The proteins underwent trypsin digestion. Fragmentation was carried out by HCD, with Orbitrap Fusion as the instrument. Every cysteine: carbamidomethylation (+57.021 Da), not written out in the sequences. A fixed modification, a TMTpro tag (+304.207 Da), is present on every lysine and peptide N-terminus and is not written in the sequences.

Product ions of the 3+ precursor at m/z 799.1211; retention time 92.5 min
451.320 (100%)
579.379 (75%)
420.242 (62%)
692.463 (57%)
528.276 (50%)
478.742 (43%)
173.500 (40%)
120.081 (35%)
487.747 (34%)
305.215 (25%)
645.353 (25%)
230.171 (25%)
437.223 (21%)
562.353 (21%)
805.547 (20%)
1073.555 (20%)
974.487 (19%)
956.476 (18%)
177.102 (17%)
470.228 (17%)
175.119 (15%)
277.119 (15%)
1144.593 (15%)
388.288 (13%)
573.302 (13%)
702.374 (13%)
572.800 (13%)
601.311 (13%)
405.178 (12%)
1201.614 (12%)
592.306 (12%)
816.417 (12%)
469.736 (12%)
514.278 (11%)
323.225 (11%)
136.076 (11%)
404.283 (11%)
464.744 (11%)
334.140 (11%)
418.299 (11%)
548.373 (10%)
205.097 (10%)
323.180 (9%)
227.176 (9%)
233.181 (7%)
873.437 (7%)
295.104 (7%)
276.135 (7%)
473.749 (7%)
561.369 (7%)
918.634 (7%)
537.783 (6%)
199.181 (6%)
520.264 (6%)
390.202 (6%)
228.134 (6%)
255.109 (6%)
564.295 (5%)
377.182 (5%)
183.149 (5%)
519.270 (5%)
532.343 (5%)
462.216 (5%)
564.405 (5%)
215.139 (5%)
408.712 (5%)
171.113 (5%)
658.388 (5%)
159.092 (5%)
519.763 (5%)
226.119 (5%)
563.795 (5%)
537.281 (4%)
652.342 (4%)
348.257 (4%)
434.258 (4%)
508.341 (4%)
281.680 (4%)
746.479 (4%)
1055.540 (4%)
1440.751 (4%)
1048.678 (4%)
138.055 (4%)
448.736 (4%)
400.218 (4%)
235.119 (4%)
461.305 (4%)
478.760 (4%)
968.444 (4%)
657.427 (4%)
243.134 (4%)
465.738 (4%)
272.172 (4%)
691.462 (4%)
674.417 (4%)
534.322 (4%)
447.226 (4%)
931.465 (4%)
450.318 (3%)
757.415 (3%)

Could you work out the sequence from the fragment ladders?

The precursor m/z of 799.1211 at charge 3+ translates to a neutral mass of 2394.341 Da.

y ions in order from the C-terminus, measured from water plus a proton (19.018):
y1 451.320: +432.302 = K(+304.21)
y2 579.379: +128.059 = Q
y3 692.463: +113.084 = L/I
y4 805.547: +113.084 = L/I
y5 918.634: +113.087 = L/I
From the final y ion to the whole peptide (MH+): 1476.71 = residues left unassigned

The b-ion series, read from the N-terminus, with a start of 1.007 (one proton):
b1 420.242: +419.235 = D with the terminal +304.21
b3 645.353: +225.111 = a gap consistent with P + Q
b4 702.374: +57.021 = G
b5 816.417: +114.043 = N
b6 873.437: +57.020 = G
b7 974.487: +101.050 = T
b8 1073.555: +99.068 = V
b9 1144.593: +71.038 = A
b10 1201.614: +57.021 = G

b 1201.614 plus y 918.634 differs from the neutral mass plus two protons by 276.11 = a gap consistent with E + F

Putting the steps together: D<gap 225.111>GNGTVAG<gap 276.11>LLLQK. This is not a full sequence. I and L are not distinguished.

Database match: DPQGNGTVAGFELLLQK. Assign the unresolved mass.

Gap 225.111 -> PQ (225.111)
Gap 276.11 -> FE (276.111)
Calculated mass 2394.340 Da; observed 2394.341 Da.

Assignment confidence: 99%
Ions assigned: y1 +K = 451.320 | y2 +Q = 579.379 | y3 +L = 692.463 | y4 +L = 805.547 | y5 +L = 918.634 | b1 +D = 420.242 | b3 +PQ = 645.353 | b4 +G = 702.374 | b5 +N = 816.417 | b6 +G = 873.437 | b7 +T = 974.487 | b8 +V = 1073.555 | b9 +A = 1144.593 | b10 +G = 1201.614 | y2-H2O = 561.369 | y2-NH3 = 562.353 | y2-NH3 2+ = 281.680 | b7-H2O = 956.476 | b8-H2O = 1055.540 | internal VA = 171.113 | internal GF-CO = 177.102 | internal LL-CO = 199.181 | internal GF = 205.097 | internal EL-CO = 215.139 | internal PQ = 226.119 | internal LL = 227.176 | internal VAG = 228.134 | internal EL = 243.134 | internal AGF = 276.135 | internal FE = 277.119 | internal GFE = 334.140 | internal FEL = 390.202 | internal AGFE = 405.178 | internal GFEL = 447.226 | Imm-F = 120.081 | cleaved tag = 305.215